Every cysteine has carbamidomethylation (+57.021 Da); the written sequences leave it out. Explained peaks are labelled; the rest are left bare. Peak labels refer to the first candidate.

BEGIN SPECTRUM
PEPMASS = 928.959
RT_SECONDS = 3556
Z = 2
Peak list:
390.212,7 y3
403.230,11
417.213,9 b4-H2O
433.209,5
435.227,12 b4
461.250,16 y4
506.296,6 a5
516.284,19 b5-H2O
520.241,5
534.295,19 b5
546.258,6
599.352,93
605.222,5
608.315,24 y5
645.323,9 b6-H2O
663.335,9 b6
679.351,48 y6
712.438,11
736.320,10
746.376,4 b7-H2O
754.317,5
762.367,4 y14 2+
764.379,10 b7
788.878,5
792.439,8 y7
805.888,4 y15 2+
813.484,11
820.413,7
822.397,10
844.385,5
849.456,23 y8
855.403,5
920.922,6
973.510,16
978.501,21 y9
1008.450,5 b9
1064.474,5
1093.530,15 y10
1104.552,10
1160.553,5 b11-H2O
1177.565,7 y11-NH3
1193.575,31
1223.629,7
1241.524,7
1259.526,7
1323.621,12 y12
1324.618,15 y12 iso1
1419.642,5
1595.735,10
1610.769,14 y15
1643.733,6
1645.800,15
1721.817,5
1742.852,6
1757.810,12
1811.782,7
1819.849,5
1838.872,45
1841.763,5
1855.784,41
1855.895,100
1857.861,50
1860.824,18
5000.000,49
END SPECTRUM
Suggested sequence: FVSTVETDEGIAFANTR
Probability correct: 0.99
Modified residues: none; Chemical formula: C81H125N21O29; Theoretical neutral mass: 1855.8952 Da; Backbone bonds with an ion: 13 of 16; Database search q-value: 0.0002; Measured neutral mass: 1855.903 Da

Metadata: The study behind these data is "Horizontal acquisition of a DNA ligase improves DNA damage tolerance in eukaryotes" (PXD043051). The sample originates from Adineta vaga. Sample conditions: material: whole animal soluble protein extract. Protease: trypsin. Source instrument: timsTOF Pro.